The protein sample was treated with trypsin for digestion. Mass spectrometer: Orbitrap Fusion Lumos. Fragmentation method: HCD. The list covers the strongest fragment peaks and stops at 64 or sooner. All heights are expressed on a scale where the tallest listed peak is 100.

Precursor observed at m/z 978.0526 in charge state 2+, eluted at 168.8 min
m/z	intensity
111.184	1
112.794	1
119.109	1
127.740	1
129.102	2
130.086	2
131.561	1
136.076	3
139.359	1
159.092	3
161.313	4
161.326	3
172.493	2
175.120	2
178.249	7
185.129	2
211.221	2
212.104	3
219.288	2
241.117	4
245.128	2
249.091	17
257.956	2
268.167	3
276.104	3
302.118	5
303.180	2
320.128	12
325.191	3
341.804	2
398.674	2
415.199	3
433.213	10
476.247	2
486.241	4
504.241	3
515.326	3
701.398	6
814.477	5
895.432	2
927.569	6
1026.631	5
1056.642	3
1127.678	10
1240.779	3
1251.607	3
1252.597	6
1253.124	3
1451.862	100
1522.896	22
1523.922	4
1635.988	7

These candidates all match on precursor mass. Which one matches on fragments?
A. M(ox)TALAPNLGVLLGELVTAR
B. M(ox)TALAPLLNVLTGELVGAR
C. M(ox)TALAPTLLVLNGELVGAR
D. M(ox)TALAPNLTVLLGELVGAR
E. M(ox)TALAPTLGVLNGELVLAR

The peptide is M(ox)TALAPNLTVLLGELVGAR (D).

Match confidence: firm, 99%
Ions assigned:
175.120	y1
185.129	int(AL)
212.104	int(PN)
249.091	b2
302.118	b3-H2O
303.180	y3
320.128	b3
325.191	int(PNL)
415.199	b4-H2O
433.213	b4
486.241	b5-H2O
504.241	b5
515.326	y5
701.398	y7
814.477	y8
927.569	y9
1026.631	y10
1127.678	y11
1240.779	y12
1451.862	y14
1522.896	y15
1635.988	y16